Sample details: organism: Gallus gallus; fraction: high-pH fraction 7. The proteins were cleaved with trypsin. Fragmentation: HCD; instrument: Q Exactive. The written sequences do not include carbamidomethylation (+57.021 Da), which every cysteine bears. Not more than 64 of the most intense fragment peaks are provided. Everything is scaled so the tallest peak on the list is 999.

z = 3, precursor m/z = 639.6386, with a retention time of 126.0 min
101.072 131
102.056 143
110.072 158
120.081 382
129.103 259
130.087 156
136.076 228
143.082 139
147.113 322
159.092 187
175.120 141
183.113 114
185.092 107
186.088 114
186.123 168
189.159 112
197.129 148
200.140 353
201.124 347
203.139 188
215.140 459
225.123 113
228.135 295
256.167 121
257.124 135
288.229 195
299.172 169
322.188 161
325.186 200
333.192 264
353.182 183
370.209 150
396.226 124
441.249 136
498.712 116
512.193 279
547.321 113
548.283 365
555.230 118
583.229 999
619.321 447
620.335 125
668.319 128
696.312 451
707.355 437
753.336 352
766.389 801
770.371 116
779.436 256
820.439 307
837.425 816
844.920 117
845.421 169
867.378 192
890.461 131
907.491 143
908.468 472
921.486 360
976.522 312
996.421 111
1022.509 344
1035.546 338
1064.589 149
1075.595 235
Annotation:
583.229: b5+
696.312: b6+
707.355: y5+
921.486: y7+
753.336: b7+
147.113: y1+
820.439: y6+
512.193: b4+
333.192: y2+
129.103: y1-H2O+
867.378: b8+
159.092: imm W
110.072: imm H
130.087: y1-NH3+
102.056: imm E
668.319: a6+
256.167: internal AAL
555.230: a5+
498.712: b9++
547.321: y4+
996.421: b9+
Leading candidate: HCE[Methyl]AALGNETICTLWK 0.85
Elemental formula: C82H129N23O26S2
Mass error: +1.0 ppm
Protein match: Zinc finger CCCH domain-containing protein 11A (ZC3H11A, Q5ZJJ1)
Residues: 26-41
Protein's organism: Gallus gallus
Neutral mass: 1915.894 Da